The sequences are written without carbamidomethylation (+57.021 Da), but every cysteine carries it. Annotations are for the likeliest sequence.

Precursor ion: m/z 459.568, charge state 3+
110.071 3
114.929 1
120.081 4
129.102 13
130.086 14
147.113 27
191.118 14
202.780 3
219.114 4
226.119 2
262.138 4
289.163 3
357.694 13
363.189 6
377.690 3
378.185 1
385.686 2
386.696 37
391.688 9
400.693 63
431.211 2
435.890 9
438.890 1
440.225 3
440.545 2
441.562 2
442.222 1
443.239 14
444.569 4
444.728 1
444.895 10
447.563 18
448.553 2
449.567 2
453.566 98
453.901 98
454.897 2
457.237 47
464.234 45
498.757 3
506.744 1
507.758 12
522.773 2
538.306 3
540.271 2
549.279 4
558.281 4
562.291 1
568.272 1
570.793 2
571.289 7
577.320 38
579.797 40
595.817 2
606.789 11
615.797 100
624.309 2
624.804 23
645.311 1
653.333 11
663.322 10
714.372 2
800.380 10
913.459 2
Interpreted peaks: 147.113 is y1 +K, 262.138 is y2 +D, 363.189 is y3 +T, 464.234 is y4 +T, 577.320 is y5 +L, 289.163 is y5²⁺, 714.372 is y6 +H, 357.694 is y6²⁺, 444.728 is y8²⁺ +SS, 522.773 is y9²⁺ +R, 579.797 is y10²⁺ +N, 653.333 is y11²⁺ +F, 435.890 is y11³⁺, 219.114 is b2 +AF, 663.322 is b6, 800.380 is b7 +H, 400.693 is b7²⁺, 913.459 is b8 +L, 457.237 is b8²⁺, 507.758 is b9²⁺ +T, 558.281 is b10²⁺ +T, 615.797 is b11²⁺ +D, 129.102 is y1-H2O, 130.086 is y1-NH3, 570.793 is y10-H2O²⁺, 571.289 is y10-NH3²⁺, 645.311 is b6-H2O, 391.688 is b7-H2O²⁺, 498.757 is b9-H2O²⁺, 549.279 is b10-H2O²⁺, 606.789 is b11-H2O²⁺, 191.118 is a2, 453.566 is prec-H2O³⁺, 453.901 is prec-NH3³⁺, 431.211 is int LTTD, 110.071 is H immonium, 120.081 is F immonium
Best candidate: AFNRSSHLTTDK
Probability: 99%
PTMs: none | Chemical formula: C58H93N19O20 | Calculated monoisotopic mass: 1375.6844 Da | Observed mass: 1375.682 Da | Residues whose order the peaks leave open: none

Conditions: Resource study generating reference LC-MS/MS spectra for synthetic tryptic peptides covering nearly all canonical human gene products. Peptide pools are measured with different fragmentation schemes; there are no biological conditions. Sample details: run type: standard. Method used for fragmentation: HCD. Material: synthetic peptides.